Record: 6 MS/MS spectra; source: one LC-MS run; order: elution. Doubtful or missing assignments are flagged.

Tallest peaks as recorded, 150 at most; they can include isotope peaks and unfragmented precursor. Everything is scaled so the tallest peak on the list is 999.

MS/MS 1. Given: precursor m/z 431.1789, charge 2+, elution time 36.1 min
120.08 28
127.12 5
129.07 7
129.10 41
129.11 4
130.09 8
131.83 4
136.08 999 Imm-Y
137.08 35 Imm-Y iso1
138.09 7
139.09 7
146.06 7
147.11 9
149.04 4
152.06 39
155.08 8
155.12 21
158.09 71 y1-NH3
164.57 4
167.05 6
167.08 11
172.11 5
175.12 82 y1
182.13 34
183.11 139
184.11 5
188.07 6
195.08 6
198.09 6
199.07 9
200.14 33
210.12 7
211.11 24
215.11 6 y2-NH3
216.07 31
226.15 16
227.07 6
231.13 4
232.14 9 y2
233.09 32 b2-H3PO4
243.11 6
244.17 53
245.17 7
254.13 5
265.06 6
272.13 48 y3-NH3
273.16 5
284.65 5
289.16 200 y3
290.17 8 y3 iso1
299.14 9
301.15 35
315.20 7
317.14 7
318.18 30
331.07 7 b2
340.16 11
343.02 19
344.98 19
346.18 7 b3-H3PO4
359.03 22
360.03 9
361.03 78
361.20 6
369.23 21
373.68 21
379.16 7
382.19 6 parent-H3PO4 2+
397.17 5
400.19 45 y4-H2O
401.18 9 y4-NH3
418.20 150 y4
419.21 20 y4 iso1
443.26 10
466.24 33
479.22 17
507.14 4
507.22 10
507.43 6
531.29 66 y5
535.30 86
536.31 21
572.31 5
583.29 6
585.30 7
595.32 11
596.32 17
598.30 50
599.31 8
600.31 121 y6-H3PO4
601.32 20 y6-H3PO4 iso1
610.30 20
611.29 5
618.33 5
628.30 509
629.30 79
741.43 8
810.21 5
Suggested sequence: YS(+79.97)LEGGR (firm)
Modified residues: phosphorylation on S2
Formula: C33H53N10O15P
Theoretical neutral mass: 860.3429 Da
Precursor mass error: +0.3 ppm
Explained intensity: 51%
From protein: Ankyrin-2 (Ank2, Q8C8R3)

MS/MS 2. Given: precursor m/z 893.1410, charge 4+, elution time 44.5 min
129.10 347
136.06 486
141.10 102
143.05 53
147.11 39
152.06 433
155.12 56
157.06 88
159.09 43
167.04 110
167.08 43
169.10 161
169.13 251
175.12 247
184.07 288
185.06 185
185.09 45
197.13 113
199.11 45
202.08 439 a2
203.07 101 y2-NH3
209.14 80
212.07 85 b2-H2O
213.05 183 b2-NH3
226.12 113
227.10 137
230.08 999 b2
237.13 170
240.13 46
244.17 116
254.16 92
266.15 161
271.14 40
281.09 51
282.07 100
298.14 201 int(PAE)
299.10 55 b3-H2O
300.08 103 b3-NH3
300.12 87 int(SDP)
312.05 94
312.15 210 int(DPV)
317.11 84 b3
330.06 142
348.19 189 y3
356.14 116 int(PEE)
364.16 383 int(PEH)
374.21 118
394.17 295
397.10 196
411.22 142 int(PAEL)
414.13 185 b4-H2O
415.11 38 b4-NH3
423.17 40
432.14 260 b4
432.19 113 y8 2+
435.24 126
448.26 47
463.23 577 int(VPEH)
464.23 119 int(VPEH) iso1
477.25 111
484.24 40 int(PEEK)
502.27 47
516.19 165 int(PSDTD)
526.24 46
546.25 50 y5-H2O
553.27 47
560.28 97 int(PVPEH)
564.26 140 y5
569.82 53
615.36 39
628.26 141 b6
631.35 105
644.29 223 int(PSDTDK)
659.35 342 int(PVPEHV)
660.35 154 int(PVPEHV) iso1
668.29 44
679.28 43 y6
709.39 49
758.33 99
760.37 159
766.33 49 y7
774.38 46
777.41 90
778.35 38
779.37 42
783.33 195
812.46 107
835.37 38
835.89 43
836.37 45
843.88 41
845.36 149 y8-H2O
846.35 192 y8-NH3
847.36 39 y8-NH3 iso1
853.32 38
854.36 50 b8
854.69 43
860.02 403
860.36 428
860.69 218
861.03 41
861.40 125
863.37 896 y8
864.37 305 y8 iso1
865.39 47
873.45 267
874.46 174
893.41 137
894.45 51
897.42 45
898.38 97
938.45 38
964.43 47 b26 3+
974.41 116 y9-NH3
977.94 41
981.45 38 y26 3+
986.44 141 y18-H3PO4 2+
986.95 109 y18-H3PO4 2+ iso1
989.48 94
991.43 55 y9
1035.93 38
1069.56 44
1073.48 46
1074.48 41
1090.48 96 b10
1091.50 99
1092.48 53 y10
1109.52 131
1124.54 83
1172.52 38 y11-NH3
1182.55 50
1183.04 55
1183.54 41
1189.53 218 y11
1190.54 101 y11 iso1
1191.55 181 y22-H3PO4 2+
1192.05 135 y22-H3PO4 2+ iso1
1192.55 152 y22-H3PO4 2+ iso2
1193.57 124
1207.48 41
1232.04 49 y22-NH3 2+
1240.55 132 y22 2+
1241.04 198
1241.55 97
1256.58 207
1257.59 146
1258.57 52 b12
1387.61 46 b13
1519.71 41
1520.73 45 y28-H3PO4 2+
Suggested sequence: NDSDPVPEHVPAELPEEKTES(+79.97)PTQPSDTDKNS (good) or NDSDPVPEHVPAELPEEKT(+79.97)ESPTQPSDTDKNS (speculative)
Too few site-determining ions to place the modification firmly.
Modified residues: phosphorylation on S21
Formula: C145H226N39O64P
Theoretical neutral mass: 3568.5366 Da
Precursor mass error: -0.5 ppm
Explained intensity: 47%
From protein: U3 small nucleolar RNA-associated protein 15 homolog (Utp15, Q8C7V3)

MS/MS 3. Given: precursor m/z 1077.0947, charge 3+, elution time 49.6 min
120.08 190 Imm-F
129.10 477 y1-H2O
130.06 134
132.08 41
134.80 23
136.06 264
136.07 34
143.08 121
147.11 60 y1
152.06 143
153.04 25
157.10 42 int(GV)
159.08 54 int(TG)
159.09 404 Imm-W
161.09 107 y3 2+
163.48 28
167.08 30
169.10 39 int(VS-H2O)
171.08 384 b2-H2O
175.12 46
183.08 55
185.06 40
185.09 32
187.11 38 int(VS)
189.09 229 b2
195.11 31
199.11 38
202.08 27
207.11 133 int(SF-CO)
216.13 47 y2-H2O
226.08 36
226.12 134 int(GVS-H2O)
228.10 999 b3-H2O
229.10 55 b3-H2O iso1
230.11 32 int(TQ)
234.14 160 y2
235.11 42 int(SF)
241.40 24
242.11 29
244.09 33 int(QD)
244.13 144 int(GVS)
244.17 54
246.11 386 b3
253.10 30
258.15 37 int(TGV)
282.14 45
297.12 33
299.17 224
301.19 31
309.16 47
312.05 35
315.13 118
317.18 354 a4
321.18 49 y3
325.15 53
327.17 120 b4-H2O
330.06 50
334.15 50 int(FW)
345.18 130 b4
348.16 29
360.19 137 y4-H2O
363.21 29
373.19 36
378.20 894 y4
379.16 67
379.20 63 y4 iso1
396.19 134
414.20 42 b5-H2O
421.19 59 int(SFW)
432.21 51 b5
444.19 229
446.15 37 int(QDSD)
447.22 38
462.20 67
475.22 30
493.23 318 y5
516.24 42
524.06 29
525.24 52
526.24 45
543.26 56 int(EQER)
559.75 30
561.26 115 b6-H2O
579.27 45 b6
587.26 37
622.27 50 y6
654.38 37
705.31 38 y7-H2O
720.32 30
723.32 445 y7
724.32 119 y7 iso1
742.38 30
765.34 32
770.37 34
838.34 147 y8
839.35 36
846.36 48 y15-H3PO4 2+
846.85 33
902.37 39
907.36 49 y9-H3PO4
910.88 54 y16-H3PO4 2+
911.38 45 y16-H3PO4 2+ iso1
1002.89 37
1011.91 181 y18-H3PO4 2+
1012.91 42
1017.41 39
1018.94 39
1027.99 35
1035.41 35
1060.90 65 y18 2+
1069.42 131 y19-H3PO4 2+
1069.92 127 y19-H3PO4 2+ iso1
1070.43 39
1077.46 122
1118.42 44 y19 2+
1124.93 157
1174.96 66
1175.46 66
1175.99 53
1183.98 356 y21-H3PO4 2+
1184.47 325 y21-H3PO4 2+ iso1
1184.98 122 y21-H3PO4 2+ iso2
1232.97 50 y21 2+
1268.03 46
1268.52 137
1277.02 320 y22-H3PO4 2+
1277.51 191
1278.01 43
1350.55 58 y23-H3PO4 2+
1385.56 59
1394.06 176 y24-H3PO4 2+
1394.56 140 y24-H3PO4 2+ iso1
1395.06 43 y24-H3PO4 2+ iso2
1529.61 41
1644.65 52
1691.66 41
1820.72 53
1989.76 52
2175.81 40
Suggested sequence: STGVSFWTQDSDENEQERQS(+79.97)DTEDGSSK (firm)
Modified residues: phosphorylation on S20
Formula: C126H190N37O61P
Theoretical neutral mass: 3228.2640 Da
Precursor mass error: -0.6 ppm
Explained intensity: 68%
From protein: Protein phosphatase 1 regulatory subunit 12A (Ppp1r12a, Q9DBR7)

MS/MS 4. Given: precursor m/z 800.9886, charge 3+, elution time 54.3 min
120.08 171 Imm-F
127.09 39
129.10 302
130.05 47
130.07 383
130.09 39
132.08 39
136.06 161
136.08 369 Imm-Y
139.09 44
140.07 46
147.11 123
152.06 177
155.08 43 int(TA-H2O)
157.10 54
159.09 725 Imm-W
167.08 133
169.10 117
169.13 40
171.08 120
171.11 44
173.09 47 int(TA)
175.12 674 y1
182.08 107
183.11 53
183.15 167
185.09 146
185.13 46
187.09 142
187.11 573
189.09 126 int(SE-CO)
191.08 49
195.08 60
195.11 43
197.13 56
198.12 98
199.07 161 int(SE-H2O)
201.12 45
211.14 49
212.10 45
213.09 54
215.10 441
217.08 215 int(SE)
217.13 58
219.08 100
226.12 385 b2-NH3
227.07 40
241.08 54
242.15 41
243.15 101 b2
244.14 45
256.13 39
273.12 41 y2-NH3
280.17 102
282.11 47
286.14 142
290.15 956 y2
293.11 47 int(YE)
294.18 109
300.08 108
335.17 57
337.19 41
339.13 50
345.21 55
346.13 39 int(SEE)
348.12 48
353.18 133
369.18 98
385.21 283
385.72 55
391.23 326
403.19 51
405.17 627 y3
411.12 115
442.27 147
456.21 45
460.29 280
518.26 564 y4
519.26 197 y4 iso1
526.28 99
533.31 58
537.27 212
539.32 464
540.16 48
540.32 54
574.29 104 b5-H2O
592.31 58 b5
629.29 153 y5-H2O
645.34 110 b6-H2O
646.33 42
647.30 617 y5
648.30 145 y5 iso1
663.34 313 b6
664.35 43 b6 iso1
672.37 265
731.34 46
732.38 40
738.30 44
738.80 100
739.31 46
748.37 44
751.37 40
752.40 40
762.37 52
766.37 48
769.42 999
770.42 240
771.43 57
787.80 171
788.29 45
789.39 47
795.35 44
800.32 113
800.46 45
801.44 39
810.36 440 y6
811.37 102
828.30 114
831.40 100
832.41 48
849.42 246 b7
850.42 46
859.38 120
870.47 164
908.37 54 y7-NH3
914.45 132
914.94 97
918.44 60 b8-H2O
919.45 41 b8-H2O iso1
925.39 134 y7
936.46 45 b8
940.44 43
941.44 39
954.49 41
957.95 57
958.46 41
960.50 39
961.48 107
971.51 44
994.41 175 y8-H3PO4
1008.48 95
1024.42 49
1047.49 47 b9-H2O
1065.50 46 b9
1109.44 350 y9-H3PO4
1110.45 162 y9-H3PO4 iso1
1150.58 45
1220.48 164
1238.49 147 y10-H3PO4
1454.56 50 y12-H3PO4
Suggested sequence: KNTFTAWSEEDS(+79.97)DYEIDDR (firm)
Modified residues: phosphorylation on S12
Formula: C99H142N25O43P
Theoretical neutral mass: 2399.9431 Da
Precursor mass error: +0.4 ppm
Explained intensity: 43%
From protein: La-related protein 1 (Larp1, Q6ZQ58)

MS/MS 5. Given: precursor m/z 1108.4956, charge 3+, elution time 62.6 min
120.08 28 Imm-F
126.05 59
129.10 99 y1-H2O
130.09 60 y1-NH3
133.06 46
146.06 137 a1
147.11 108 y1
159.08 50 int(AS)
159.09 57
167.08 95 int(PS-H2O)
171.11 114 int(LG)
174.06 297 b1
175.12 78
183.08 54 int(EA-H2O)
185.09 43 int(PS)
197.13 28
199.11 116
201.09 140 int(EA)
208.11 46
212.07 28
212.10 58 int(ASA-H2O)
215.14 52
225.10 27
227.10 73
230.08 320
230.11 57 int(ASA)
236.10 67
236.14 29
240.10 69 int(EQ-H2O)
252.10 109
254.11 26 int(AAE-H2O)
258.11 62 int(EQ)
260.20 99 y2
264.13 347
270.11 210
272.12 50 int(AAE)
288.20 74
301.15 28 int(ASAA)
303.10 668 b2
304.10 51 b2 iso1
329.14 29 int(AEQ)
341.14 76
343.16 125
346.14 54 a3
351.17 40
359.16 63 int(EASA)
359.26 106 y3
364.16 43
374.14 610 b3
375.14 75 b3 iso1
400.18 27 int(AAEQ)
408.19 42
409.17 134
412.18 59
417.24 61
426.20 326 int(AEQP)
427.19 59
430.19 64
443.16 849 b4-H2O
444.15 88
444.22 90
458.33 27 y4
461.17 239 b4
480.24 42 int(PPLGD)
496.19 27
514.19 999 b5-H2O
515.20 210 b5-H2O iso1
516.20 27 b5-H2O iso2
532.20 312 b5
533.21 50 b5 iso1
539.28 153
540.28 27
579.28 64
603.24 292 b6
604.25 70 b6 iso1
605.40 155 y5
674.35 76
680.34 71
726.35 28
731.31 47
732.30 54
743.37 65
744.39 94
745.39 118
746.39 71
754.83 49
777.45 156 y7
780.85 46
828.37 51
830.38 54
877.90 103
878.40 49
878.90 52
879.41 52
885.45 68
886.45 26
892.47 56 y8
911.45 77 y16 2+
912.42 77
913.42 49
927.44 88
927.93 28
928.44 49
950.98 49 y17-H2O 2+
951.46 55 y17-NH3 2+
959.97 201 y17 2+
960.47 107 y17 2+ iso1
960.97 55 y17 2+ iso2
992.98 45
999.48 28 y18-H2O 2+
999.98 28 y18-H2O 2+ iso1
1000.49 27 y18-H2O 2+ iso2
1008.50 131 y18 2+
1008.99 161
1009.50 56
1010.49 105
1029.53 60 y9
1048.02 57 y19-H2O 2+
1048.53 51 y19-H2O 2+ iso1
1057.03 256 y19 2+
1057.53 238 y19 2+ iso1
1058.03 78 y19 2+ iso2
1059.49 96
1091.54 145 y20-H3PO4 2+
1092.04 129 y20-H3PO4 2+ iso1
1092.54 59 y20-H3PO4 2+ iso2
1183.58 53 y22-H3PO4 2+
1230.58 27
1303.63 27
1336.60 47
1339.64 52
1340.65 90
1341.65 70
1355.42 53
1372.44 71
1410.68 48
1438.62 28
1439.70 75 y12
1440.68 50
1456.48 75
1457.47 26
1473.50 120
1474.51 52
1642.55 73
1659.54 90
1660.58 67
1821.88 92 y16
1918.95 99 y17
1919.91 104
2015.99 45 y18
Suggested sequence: (+42.01)-MEASAAEQPSS(+79.97)PPPPLGDHC(+57.02)IHDGDFVVLK (good)
Modified residues: acetylation on the N-terminus, phosphorylation on S11 and carbamidomethylation on C20
Formula: C141H216N37O50PS2
Theoretical neutral mass: 3322.4676 Da
Precursor mass error: -0.8 ppm
Explained intensity: 61%
From protein: tRNA (adenine(58)-N(1))-methyltransferase non-catalytic subunit TRM6 (Trmt6, Q8CE96)

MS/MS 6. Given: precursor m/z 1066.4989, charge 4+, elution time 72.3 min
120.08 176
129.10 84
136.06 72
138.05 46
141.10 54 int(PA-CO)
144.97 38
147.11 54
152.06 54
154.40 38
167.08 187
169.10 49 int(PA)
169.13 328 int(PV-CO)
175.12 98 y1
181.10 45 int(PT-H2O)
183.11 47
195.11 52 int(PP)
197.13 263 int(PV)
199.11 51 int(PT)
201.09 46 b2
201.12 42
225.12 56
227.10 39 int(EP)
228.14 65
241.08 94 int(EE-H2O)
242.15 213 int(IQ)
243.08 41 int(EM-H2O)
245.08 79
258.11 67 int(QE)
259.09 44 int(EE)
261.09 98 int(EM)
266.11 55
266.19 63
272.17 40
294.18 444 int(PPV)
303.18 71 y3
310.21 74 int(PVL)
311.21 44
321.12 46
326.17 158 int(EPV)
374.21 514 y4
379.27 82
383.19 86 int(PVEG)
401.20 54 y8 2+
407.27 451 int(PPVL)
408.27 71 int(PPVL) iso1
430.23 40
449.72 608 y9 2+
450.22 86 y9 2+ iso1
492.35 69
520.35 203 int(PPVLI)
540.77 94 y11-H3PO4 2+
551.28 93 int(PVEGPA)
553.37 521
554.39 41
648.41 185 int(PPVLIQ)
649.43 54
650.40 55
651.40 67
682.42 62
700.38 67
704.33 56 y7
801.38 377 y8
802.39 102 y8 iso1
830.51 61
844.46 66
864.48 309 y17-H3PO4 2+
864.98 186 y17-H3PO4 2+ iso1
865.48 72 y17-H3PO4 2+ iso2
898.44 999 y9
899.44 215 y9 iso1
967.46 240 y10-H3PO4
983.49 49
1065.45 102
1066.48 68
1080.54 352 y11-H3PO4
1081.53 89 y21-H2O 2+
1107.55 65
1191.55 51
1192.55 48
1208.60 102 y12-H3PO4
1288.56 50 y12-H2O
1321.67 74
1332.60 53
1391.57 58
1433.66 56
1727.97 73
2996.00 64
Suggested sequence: EASS(+79.97)PPTHIQLQEEMEPVEGPAPPVLIQLS(+79.97)PPNTDAGAR (fair) or EAS(+79.97)SPPTHIQLQEEMEPVEGPAPPVLIQLS(+79.97)PPNTDAGAR (speculative) or EASSPPT(+79.97)HIQLQEEMEPVEGPAPPVLIQLS(+79.97)PPNTDAGAR (speculative)
Too few site-determining ions to place the modification firmly.
From protein: Apoptotic chromatin condensation inducer in the nucleus (Acin1, Q9JIX8)

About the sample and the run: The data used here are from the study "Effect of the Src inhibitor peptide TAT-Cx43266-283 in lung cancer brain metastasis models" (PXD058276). Sampled organism(s): Mus musculus. Sample details: extract: phosphopeptides (titanium dioxide enrichment). Protein digestion was performed with trypsin. Instrument | Q Exactive.